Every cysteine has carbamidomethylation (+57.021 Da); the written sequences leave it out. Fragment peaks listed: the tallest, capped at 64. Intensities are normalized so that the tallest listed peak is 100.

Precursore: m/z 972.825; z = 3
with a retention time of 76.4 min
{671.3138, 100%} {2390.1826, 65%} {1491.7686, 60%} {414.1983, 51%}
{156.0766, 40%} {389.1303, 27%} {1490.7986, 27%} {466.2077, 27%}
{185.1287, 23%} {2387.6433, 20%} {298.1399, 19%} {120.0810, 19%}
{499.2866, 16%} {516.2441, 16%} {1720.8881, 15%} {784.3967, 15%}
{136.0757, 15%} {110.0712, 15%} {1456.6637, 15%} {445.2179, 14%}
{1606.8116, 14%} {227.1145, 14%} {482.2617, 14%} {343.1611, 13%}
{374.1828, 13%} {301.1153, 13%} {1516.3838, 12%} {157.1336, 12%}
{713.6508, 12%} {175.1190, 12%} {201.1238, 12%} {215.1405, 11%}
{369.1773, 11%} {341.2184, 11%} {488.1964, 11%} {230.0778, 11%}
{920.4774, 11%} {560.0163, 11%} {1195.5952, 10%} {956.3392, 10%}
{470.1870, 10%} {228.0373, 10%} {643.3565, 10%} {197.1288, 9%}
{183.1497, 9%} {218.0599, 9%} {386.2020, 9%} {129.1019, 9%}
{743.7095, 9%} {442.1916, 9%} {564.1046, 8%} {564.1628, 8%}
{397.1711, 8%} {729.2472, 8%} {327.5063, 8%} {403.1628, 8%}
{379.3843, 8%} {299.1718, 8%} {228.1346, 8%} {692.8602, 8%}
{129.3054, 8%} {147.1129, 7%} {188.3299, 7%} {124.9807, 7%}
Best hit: LANDIGCELAGVLVGHDVEAVIPEAFAH 90%
Modified residues: only the fixed ones
Calculated mass: 2915.4487 Da
Share of listed intensity explained: 49%
Order taken from the database: L1-A2, G6-V21, P23-E24
Labelled peaks: imm H (110.0712), imm F (120.0810), y1 (156.0766), a2 (157.1336), b2 (185.1287), y2 (227.1145), internal-AGV (228.1346), internal-PEA (298.1399), b3 (299.1718), internal-AND (301.1153), internal-LAGV (341.2184), internal-NDI (343.1611), y3 (374.1828), a4 (386.2020), b4-17 (397.1711), internal-CEL (403.1628), b4 (414.1983), y4 (445.2179), internal-PEAFA (516.2441), y6 (671.3138), y7 (784.3967), y23^2 (1195.5952), y23 (2390.1826)

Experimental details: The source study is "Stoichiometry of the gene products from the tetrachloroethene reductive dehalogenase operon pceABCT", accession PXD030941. Cleaved with trypsin. The peptides were measured on Orbitrap Exploris 480.